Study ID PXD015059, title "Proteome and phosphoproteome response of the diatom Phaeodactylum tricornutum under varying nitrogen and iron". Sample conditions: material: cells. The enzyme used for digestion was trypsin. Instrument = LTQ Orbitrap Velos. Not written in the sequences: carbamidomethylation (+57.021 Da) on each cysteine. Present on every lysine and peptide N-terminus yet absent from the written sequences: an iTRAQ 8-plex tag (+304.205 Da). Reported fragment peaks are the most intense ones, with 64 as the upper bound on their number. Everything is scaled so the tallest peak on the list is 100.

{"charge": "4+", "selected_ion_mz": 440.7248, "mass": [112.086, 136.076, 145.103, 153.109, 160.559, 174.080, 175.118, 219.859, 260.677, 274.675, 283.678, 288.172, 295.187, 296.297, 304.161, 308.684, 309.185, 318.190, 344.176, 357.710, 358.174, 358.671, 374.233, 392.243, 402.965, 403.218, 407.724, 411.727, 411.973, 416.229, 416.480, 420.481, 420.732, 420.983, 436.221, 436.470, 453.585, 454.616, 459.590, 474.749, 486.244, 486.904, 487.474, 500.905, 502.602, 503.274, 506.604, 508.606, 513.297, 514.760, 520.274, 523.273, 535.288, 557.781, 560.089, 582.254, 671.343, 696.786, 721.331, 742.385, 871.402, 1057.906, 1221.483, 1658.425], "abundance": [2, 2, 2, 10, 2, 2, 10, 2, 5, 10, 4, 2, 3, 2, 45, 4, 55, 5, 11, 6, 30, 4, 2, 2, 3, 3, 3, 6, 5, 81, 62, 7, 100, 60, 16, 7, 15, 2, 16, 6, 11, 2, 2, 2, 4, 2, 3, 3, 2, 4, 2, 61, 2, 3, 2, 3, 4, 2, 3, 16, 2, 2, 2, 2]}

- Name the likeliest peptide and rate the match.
  SRS(+79.97)PPLRYDER (confidence 99%)

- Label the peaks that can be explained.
  112.086: imm(R-NH3), 136.076: imm(Y), 175.118: y1, 274.675: b2++, 304.161: y2, 309.185: b3-H3PO4++, 357.710: b4-H3PO4++, 358.174: b3++, 392.243: b1, 416.229: p-H3PO4++++, 416.480: p-H3PO4++++ isotope, 436.221: p-H2O++++, 436.470: p-NH3++++, 474.749: y7++, 486.244: b9+++, 514.760: y8-NH3++, 523.273: y8++, 557.781: y9-H3PO4++, 582.254: y4, 671.343: b8++, 742.385: int(PPLRYD)

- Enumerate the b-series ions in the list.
  b1, b2, b3, b8 and b9.